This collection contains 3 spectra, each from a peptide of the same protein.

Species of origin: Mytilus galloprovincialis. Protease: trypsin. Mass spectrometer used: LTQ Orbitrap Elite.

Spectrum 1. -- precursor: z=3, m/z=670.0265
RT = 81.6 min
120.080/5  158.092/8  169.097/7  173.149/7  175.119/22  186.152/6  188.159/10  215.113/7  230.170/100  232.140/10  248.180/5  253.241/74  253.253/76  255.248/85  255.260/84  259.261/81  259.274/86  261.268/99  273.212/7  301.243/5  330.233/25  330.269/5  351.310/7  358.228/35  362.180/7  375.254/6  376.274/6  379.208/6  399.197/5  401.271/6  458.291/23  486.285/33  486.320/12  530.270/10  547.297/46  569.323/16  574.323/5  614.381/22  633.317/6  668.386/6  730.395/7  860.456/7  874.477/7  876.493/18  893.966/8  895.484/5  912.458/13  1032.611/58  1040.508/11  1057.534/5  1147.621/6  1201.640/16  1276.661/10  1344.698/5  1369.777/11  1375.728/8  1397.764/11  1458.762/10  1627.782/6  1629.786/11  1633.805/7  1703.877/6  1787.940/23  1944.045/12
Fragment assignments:
mz,ion
120.080,imm. F
158.092,y1-NH3
175.119,y1
215.113,y2-NH3
230.170,tag ion
232.140,y2
330.233,a1
358.228,b1
362.180,y3-NH3
379.208,y3
458.291,a2
486.285,b2
486.320,int(GAK[TMT6plex])
530.270,y5-NH3
547.297,y5
569.323,b3-CH4SO
574.323,y9++
633.317,b3
668.386,b4-CH4SO
912.458,b6-CH4SO
1032.611,y8
1633.805,y13-NH3
Proposed peptides:
1. [TMT6plex]-QQM[Oxidation]VEDGAK[TMT6plex]PAFGR (confident, 99%)

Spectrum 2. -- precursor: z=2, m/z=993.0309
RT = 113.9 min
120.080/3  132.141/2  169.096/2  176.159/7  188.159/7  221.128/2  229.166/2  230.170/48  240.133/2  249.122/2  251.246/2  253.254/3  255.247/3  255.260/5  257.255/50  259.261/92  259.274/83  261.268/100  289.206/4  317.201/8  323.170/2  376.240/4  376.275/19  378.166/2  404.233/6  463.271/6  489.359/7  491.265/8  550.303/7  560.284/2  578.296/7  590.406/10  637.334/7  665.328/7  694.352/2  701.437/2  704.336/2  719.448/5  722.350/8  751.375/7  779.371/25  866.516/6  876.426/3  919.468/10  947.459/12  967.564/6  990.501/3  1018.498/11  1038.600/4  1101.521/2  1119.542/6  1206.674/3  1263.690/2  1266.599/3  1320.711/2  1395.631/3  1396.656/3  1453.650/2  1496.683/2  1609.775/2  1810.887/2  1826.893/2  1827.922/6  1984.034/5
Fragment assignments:
mz,ion
120.080,imm. F
230.170,tag ion
240.133,int(PAA)
289.206,a1
317.201,b1
376.240,a2
376.275,y1
378.166,int(TFE)
404.233,b2
463.271,a3
489.359,y2
491.265,b3
550.303,a4
560.284,b4-H2O
578.296,b4
590.406,y3
637.334,a5
665.328,b5
694.352,a6
701.437,y4-H2O
704.336,b6-H2O
719.448,y4
722.350,b6
751.375,a7
779.371,b7
866.516,y5
876.426,b8
919.468,a9
947.459,b9
967.564,y6
990.501,a10
1018.498,b10
1038.600,y7
1119.542,b11
1609.775,b15
Proposed peptides:
1. [TMT6plex]-SSSSSGGPAATFETLK[TMT6plex] (confident, 99%)

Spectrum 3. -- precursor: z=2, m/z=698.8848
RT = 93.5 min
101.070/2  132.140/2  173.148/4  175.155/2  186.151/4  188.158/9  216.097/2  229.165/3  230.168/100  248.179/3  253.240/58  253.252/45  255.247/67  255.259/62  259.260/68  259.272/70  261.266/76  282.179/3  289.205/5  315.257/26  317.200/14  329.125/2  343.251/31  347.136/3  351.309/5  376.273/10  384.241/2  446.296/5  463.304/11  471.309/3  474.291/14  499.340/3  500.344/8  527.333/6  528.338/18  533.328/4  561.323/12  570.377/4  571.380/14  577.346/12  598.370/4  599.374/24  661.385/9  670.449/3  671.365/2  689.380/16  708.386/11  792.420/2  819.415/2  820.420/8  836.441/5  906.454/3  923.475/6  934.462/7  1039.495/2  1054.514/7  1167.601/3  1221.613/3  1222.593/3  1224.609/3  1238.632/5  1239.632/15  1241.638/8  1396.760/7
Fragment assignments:
mz,ion
101.070,imm. Q
230.168,tag ion
315.257,a1
329.125,int(MSQ-H2O)
343.251,b1
347.136,int(MSQ)
376.273,y1
446.296,a2
463.304,y2
474.291,b2
533.328,a3
561.323,b3
577.346,y3
661.385,a4
671.365,b4-H2O
689.380,b4
708.386,y4
792.420,a5
819.415,y5-NH3
820.420,b5
836.441,y5
906.454,y6-NH3
923.475,y6
934.462,b6
1054.514,y7
1396.760,precursor
Proposed peptides:
1. [TMT6plex]-LMSQMNSK[TMT6plex] (confident, 99%)

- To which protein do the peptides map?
  Hydroxysteroid dehydrogenase-like protein 2 (MGAL_10B011465, A0A8B6BVE0).

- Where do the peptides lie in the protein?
  QQMVEDGAKPAFGR (286-299), SSSSSGGPAATFETLK (300-315), LMSQMNSK (407-414).

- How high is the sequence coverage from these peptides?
  38 out of 415 residues (9%).